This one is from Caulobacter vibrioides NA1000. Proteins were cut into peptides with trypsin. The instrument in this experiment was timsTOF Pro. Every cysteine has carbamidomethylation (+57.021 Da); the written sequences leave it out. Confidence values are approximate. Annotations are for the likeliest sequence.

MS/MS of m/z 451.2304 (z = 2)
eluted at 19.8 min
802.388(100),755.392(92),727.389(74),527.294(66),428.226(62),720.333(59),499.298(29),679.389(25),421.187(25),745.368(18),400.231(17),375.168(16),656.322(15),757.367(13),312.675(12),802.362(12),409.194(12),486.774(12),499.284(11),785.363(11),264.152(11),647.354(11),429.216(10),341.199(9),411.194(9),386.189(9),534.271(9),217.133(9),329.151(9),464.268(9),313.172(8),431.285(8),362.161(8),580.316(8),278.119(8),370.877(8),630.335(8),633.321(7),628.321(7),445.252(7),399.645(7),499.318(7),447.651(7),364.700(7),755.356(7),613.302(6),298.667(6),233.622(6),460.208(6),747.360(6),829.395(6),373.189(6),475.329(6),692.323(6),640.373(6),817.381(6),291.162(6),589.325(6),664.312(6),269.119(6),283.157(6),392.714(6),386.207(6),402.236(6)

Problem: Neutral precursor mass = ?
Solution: That works out to 900.446 Da: (m/z − 1.00728) × 2.

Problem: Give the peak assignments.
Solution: 264.152 [b5^2]; 278.119 [y2]; 312.675 [b6^2]; 373.189 [y6^2]; 375.168 [y3]; 400.231 [a4]; 411.194 [b4-17]; 428.226 [b4]; 499.298 [a5]; 527.294 [b5]; 613.302 [y5-17]; 630.335 [y5]; 727.389 [a7]; 745.368 [y6]; 755.392 [b7]; 785.363 [y7-17]; 802.388 [y7]

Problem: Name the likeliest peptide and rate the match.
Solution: VGDRVPMQ
Confidence: 0.99

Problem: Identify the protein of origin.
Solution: DegP/HtrA-family serine protease (CCNA_01341, A0A0H3C696), residues 345 to 352.